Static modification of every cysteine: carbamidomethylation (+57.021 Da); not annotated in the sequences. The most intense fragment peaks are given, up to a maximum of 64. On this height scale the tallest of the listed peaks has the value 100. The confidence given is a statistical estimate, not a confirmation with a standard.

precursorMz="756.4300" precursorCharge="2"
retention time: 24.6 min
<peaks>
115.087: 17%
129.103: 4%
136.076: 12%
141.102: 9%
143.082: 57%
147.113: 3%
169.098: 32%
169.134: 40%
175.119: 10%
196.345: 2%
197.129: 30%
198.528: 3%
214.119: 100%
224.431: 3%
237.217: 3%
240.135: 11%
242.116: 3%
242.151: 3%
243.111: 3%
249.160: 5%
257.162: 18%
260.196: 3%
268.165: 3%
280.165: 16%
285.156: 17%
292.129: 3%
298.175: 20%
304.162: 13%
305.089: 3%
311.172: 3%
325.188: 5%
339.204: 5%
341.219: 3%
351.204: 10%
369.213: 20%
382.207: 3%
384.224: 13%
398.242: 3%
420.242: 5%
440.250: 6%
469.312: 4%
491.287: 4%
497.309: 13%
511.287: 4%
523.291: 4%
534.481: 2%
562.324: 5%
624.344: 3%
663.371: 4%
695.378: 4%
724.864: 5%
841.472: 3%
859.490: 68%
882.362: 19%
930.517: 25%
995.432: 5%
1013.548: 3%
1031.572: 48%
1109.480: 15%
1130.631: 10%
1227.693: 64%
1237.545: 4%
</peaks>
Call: AAAAPVTAPVTAATTAK, 99%
Modified residues: none
Chemical formula: C66H114N18O22
Calculated monoisotopic mass: 1510.8355 Da
Error: +6.6 ppm
Share of listed intensity explained: 78%
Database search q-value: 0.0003
Species: Sordaria macrospora
Observed mass: 1510.845 Da
Residues the ladder does not order: P9-V10, T14-A16
Assigned peaks: 214.119 -> b3, 859.490 -> y9, 1227.693 -> y13, 143.082 -> b2, 1031.572 -> y11, 169.134 -> internal PV-CO, 169.098 -> internal AP, 197.129 -> internal PV, 930.517 -> y10, 298.175 -> internal PVT, 369.213 -> internal APVT, 257.162 -> a4, 115.087 -> a2, 285.156 -> b4, 280.165 -> internal PVT-H2O, 240.135 -> internal AAP, 1130.631 -> y12, 141.102 -> internal AP-CO, 440.250 -> internal PVTAA, 562.324 -> y6, 339.204 -> internal AAPV, 420.242 -> y4, 491.287 -> y5, 663.371 -> y7, 129.103 -> y1-H2O, 382.207 -> b5, 268.165 -> internal APV, 841.472 -> y9-H2O, 1013.548 -> y11-H2O, 311.172 -> internal AAAP, 147.113 -> y1

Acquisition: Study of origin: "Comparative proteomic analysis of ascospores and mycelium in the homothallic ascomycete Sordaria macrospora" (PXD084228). Source species: Sordaria macrospora. The sample was digested using trypsin. Measured on Q Exactive HF (HCD).